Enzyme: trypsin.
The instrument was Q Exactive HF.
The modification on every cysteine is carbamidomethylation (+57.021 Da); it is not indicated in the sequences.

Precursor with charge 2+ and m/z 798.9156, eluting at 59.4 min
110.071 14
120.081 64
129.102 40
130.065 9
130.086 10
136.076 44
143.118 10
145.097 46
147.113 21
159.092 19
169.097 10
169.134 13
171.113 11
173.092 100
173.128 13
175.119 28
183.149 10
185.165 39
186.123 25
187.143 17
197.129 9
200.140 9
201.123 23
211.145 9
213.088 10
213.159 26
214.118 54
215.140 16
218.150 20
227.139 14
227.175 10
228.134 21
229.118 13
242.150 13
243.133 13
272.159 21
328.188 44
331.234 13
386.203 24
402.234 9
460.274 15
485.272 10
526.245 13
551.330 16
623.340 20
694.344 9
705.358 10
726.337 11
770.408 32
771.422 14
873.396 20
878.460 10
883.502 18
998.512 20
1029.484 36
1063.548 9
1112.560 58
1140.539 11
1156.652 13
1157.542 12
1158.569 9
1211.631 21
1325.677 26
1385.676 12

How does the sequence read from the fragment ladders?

Precursor: m/z 798.9156; charge: 2+; neutral mass: 1595.817 Da.

y fragments, read from the C-terminus, starting with one water and one proton (19.018):
y1 147.113: +128.095 = K
y2 218.150: +71.037 = A
y3 331.234: +113.084 = L/I
y4 460.274: +129.040 = E
y5 623.340: +163.066 = Y
y6 770.408: +147.068 = F
y8 998.512: +228.104 = a gap (could be D + L/I, or E + V, or M + P, or N + N, in either order)
y9 1112.560: +114.048 = N
y10 1211.631: +99.071 = V
y11 1325.677: +114.046 = N
From the last y ion to the whole peptide (MH+): 271.15 = a gap (could be D + R, in either order)

In the b series, reading runs from the N-terminus and begins at a proton (1.007):
b2 173.092: +172.085 = a gap (could be A + T, in either order)
b3 272.159: +99.067 = V
b4 386.203: +114.044 = N
b5 485.272: +99.069 = V

The steps fix (172.085 Da)VNVN(228.104 Da)FYELAK, where a mass stands for residues that they leave open. Any L could be I.

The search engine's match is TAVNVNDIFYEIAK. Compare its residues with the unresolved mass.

172.085 = TA (calculated 172.085)
228.104 = DI (calculated 228.111)
Its calculated mass is 1595.820 Da, and the precursor gives 1595.817.

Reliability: 0.99
Annotation:
* 120.081 = imm(F)
* 129.102 = y1-H2O+
* 130.086 = y1-NH3+
* 136.076 = imm(Y)
* 143.118 = int(AV-CO)
* 145.097 = a2+
* 147.113 = y1+
* 171.113 = int(AV)
* 173.092 = b2+
* 186.123 = int(VN-CO)
* 200.140 = y2-H2O+
* 201.123 = y2-NH3+
* 214.118 = int(VN)
* 215.140 = int(EI-CO)
* 218.150 = y2+
* 229.118 = int(DI)
* 243.133 = int(EI)
* 272.159 = b3+
* 331.234 = y3+
* 386.203 = b4+
* 460.274 = y4+
* 485.272 = b5+
* 623.340 = y5+
* 770.408 = y6+
* 998.512 = y8+
* 1112.560 = y9+
* 1211.631 = y10+
* 1325.677 = y11+